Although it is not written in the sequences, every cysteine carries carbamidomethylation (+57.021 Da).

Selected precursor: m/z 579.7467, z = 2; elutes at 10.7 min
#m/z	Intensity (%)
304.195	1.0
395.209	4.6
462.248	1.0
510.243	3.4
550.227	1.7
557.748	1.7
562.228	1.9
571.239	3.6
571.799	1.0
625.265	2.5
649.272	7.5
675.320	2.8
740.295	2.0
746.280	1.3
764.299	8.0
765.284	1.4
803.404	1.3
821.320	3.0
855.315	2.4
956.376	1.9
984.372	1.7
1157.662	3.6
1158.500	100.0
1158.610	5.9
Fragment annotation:
y3 +GYR: 395.21
y4 +D: 510.24
y5 +D: 625.27
y6 +D: 740.30
y7 +D: 855.32
b5: 649.27
b6 +D: 764.30
b7 +G: 821.32
b8 +Y: 984.37
b6-H2O: 746.28
precursor-NH3^2: 571.24
precursor: 1158.50
Peptide call: FRDDDDGYR
Confidence in the match: almost certain
Modified residues: none; Elemental formula: C48H67N15O19; Precursor mass error: +4.4 ppm; Cleavages seen: 7 of 8

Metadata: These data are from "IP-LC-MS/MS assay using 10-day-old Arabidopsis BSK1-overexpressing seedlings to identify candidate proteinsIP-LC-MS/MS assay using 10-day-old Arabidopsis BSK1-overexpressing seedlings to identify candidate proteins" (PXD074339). Derived from Arabidopsis thaliana. Recorded for this sample: material: seedlings; time: 10 days; extract: anti-GFP immunoprecipitation. Cleavage enzyme: trypsin. The instrument in this experiment was timsTOF Pro; ions were fragmented by CID.